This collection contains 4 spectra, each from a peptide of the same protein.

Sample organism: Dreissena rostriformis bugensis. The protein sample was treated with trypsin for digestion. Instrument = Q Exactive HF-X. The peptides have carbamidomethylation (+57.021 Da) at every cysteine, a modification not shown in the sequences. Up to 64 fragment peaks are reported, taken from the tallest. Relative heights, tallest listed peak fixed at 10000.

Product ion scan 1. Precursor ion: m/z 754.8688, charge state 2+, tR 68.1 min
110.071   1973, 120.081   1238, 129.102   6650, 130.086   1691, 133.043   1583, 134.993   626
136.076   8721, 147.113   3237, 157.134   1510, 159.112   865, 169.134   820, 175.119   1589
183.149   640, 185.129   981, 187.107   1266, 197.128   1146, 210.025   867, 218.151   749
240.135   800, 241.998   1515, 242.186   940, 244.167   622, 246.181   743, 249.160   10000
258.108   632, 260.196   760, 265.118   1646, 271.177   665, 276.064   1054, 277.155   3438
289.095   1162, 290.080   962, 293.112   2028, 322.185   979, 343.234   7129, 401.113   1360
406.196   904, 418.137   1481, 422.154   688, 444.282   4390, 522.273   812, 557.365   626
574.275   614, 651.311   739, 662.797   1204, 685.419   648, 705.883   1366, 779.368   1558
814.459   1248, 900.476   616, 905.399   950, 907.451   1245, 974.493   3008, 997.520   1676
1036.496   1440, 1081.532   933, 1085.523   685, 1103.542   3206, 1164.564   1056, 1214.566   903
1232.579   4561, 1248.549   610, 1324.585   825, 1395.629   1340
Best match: IYEECEQITPVK (confidence 0.99)
Ions assigned: 147.113 y1; 246.181 y2; 343.234 y3; 444.282 y4; 557.365 y5; 685.419 y6; 814.459 y7; 974.493 y8; 1103.542 y9; 1232.579 y10; 1395.629 y11; 277.155 b2; 406.196 b3; 129.102 y1-H2O; 130.086 y1-NH3; 1085.523 y9-H2O; 1214.566 y10-H2O; 249.160 a2; 169.134 internal PV-CO; 197.128 internal PV; 258.108 internal EQ; 265.118 internal YE-CO; 290.080 internal EC; 293.112 internal YE; 418.137 internal CEQ; 422.154 internal YEE; 133.043 imm C(cam); 136.076 imm Y

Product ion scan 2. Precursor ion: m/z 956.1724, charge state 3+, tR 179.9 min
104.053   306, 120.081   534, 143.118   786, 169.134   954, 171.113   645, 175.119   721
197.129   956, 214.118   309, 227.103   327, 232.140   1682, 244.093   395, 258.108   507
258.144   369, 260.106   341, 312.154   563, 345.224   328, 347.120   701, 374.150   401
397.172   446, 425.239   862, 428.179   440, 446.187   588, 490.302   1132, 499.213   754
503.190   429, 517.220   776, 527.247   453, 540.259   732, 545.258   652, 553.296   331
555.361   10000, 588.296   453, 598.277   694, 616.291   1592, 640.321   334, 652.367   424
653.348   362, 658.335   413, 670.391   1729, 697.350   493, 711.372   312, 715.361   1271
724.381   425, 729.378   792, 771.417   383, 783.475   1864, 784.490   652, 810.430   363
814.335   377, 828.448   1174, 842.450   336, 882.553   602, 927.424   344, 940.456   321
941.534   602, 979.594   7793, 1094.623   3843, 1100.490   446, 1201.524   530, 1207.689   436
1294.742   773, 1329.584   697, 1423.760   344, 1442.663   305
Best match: AVSSGDVVLIENMQESIDPVLDPLIGR (confidence 0.90)
Ions assigned: 175.119 y1; 232.140 y2; 345.224 y3; 555.361 y5; 670.391 y6; 783.475 y7; 882.553 y8; 979.594 y9; 490.302 y9 2+; 1094.623 y10; 1207.689 y11; 1294.742 y12; 1423.760 y13; 171.113 b2; 258.144 b3; 517.220 b6; 616.291 b7; 715.361 b8; 828.448 b9; 941.534 b10; 652.367 y6-H2O; 499.213 b6-H2O; 598.277 b7-H2O; 697.350 b8-H2O; 810.430 b9-H2O; 143.118 a2; 588.296 a7; 169.134 internal PV-CO; 197.129 internal PV; 244.093 internal EN; 258.108 internal QE; 260.106 internal MQ; 312.154 internal DPV; 347.120 internal SSGD; 374.150 internal NMQ; 425.239 internal IDPV; 503.190 internal ENMQ; 104.053 imm M

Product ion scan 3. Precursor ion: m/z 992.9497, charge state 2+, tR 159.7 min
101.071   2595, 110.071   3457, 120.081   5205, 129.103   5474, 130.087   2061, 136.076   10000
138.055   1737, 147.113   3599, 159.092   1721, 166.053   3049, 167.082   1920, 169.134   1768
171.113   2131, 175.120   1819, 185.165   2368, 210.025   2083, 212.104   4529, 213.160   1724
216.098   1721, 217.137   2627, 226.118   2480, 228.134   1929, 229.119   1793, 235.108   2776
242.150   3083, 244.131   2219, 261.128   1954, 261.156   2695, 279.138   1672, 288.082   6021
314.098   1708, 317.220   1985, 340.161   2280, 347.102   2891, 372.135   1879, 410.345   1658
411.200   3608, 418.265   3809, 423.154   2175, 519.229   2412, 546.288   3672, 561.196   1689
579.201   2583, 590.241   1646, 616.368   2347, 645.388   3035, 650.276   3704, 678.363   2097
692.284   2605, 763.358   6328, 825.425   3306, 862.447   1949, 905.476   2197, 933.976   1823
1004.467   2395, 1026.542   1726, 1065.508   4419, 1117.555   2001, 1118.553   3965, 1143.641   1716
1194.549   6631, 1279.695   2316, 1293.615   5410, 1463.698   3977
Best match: DGDYAGLVECMENLTAVK (confidence 0.99)
Ions assigned: 147.113 y1; 317.220 y3; 418.265 y4; 645.388 y6; 905.476 y8; 1065.508 y9; 1194.549 y10; 1293.615 y11; 1463.698 y13; 288.082 b3; 579.201 b6; 692.284 b7; 129.103 y1-H2O; 130.087 y1-NH3; 561.196 b6-H2O; 242.150 internal AGL; 136.076 imm Y

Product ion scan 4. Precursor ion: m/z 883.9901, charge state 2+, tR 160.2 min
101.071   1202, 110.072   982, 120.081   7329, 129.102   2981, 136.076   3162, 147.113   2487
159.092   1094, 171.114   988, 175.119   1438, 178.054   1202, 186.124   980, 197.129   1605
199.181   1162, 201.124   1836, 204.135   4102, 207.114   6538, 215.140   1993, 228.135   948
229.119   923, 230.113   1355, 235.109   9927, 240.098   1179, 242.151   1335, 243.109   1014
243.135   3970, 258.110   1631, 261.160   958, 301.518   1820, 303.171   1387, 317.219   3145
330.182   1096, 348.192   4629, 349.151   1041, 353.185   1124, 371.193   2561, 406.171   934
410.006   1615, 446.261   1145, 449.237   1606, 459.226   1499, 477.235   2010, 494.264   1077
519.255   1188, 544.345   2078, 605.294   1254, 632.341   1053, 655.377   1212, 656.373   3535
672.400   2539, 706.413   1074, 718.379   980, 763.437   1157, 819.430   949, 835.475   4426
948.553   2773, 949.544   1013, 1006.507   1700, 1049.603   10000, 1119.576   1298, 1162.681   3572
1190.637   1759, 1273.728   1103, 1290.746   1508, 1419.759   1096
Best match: SFLEQITLYQNLLGK (confidence 0.99)
Ions assigned: 147.113 y1; 204.135 y2; 317.219 y3; 544.345 y5; 672.400 y6; 835.475 y7; 948.553 y8; 1049.603 y9; 1162.681 y10; 1290.746 y11; 235.109 b2; 348.192 b3; 477.235 b4; 605.294 b5; 718.379 b6; 819.430 b7; 129.102 y1-H2O; 186.124 y2-H2O; 655.377 y6-NH3; 1273.728 y11-NH3; 330.182 b3-H2O; 459.226 b4-H2O; 207.114 a2; 449.237 a4; 171.114 internal LG; 197.129 internal IT-H2O; 215.140 internal IT; 228.135 internal NL; 230.113 internal EQ-CO; 240.098 internal EQ-H2O; 242.151 internal QI; 243.109 internal QN; 243.135 internal LE; 258.110 internal EQ; 261.160 internal FL; 353.185 internal LEQ-H2O; 371.193 internal LEQ; 406.171 internal YQN; 519.255 internal LYQN; 101.071 imm Q; 120.081 imm F; 136.076 imm Y

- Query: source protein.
  AAA+ ATPase domain-containing protein (DPMN_000577, A0A9D4MFM2, Dreissena polymorpha).